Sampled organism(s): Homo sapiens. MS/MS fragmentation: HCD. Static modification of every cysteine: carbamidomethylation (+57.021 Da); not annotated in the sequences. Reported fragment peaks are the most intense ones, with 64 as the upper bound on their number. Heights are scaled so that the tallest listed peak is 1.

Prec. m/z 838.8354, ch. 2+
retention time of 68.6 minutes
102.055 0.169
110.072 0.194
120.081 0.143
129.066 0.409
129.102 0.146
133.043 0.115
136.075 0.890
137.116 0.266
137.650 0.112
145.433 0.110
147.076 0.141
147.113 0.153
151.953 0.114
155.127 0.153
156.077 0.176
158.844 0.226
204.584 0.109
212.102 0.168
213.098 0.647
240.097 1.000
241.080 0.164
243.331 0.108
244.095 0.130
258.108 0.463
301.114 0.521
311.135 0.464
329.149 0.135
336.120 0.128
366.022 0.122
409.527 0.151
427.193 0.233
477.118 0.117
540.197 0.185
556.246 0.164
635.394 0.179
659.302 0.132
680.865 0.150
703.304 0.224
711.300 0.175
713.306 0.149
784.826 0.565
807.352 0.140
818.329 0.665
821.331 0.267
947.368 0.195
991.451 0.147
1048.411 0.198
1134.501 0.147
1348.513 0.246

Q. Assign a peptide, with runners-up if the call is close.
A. EQAGGDATEN(deam)FEDVGH
Posterior probability: 99%
Close rivals: none close

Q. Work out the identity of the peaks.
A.
156.077,y1
213.098,y2
427.193,y4
703.304,y6
818.329,y7
947.368,y8
1048.411,y9
1348.513,y13
258.108,b2
329.149,b3
240.097,b2-H2O
241.080,b2-NH3
311.135,b3-H2O
540.197,b6-H2O
102.055,a1
129.066,int(AG)
301.114,int(AGGD)
110.072,H immonium
120.081,F immonium

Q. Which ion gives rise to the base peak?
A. The m/z 240.097 peak is b2-H2O, meaning the first 2 residues (EQ), charge 1+ after loss of water.